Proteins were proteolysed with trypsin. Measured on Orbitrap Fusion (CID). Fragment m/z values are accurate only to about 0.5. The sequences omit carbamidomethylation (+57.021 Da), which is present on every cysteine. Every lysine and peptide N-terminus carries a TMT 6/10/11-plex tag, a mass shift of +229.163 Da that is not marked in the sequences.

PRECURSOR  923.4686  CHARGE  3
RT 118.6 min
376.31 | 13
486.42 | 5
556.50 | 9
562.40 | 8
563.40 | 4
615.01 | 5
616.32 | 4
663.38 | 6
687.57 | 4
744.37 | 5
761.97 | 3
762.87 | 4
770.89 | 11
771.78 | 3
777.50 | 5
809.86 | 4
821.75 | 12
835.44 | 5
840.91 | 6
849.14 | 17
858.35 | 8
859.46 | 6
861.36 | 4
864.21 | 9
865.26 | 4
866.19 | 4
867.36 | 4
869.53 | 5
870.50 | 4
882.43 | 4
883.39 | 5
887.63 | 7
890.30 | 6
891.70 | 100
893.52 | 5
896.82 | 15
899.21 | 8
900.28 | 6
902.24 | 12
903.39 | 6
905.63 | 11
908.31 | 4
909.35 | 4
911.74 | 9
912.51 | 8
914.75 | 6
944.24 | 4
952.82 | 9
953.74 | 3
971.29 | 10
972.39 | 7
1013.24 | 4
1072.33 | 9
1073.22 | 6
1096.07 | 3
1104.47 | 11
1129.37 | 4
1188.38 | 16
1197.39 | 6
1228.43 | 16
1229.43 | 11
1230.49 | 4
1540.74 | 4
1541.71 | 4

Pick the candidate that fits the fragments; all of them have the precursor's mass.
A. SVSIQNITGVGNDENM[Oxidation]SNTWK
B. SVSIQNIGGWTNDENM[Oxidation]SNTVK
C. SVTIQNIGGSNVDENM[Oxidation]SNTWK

Answer: A

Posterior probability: 0.99
Fragment assignments: 376.31 -> y1 +K | 864.21 -> y5 | 770.89 -> y11^2 | 849.14 -> y13^2 +GV | 899.21 -> y14^2 +T | 616.32 -> b4 | 744.37 -> b5 +Q | 858.35 -> b6 +N | 971.29 -> b7 +I | 1072.33 -> b8 +T | 1129.37 -> b9 +G | 1228.43 -> b10 +V | 952.82 -> b16^2 | 1104.47 -> b19^2 +SNT | 1188.38 -> b20-H2O^2 or b20-NH3^2 | 865.26 -> y5 isotope | 972.39 -> b7 isotope | 1073.22 -> b8 isotope | 1229.43 -> b10 isotope